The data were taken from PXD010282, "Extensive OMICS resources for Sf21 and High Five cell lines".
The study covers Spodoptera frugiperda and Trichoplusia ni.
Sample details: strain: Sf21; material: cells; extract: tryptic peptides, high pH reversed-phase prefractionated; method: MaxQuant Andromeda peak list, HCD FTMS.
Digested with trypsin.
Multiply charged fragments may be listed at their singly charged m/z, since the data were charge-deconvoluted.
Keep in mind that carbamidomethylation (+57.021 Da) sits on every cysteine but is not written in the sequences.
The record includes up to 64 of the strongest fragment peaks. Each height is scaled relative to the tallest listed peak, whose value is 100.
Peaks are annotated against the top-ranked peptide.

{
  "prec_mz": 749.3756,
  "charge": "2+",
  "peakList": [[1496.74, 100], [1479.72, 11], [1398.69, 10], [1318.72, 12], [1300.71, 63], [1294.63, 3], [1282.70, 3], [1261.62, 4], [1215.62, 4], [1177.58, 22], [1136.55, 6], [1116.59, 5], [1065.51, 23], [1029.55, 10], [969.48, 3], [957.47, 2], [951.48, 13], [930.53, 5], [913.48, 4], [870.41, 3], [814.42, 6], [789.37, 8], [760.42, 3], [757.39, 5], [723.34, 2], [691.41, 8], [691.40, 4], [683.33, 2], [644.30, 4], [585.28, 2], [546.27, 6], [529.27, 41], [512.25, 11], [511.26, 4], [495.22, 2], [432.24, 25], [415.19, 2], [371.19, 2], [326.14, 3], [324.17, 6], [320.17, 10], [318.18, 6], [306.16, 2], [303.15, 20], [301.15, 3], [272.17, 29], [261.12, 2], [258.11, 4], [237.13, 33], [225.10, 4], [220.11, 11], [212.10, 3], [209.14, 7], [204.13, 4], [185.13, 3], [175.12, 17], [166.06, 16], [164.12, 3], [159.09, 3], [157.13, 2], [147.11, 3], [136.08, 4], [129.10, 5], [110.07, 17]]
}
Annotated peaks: 147.11 is y1 +K, 204.13 is y2 +G, 318.18 is y3 +N, 529.27 is y5 +PN, 644.30 is y6 +D, 757.39 is y7 +L, 913.48 is y9 +GV, 1261.62 is y12 +SNF, 1398.69 is y13 +H, 237.13 is b2 +VH, 324.17 is b3 +S, 585.28 is b5 +NF, 371.19 is b7 2+ +GV, 969.48 is b9 +LD, 1294.63 is b12 +PNN, 129.10 is y1-H2O, 301.15 is y3-NH3, 415.19 is y4-NH3, 512.25 is y5-NH3, 306.16 is b3-H2O, 951.48 is b9-H2O, 209.14 is a2, 110.07 is Imm-H
ID: VHSNFGVLDPNNGK
How sure: near certain
Formula: C65H100N20O21
Mass error: -0.4 ppm
Matched intensity: 28%
Backbone bonds with an ion: 10 of 13
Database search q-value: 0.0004
Measured neutral mass: 1496.737 Da
Stretches of unproven order: N4-F5, G6-V7, P10-N11